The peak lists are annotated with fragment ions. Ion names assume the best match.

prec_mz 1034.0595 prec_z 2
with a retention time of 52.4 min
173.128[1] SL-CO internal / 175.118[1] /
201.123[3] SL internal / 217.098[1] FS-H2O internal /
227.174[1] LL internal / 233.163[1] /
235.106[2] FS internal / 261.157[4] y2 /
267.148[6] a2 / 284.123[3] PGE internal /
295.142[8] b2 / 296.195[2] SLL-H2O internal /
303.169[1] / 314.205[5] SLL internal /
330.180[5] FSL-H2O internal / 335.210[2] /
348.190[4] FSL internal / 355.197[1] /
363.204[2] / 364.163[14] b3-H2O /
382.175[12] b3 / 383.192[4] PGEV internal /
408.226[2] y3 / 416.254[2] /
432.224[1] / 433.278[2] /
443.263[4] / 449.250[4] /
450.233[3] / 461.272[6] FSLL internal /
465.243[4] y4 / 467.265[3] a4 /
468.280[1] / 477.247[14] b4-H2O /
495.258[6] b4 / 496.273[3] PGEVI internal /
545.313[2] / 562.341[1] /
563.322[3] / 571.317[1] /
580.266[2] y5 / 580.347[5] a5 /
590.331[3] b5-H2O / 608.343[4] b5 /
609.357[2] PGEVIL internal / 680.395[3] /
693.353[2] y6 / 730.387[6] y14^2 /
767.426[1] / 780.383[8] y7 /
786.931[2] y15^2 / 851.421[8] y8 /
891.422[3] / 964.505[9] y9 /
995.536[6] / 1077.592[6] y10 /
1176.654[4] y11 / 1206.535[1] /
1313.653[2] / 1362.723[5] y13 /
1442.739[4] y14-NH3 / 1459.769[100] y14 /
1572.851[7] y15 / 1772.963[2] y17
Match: FFSLLPGEVILASLDGFNK, very strong, 99%
Modified residues: none; Monoisotopic mass: 2066.1088 Da; Explained intensity: 86%; Backbone bonds with an ion: 15 of 18; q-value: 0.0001; Neutral mass: 2066.104 Da; Residues the ladder does not order: G7-E8, N18-K19

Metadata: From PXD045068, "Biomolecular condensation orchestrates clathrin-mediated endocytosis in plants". Organism of origin: Arabidopsis thaliana. Protease used: trypsin. Data acquired on Q Exactive.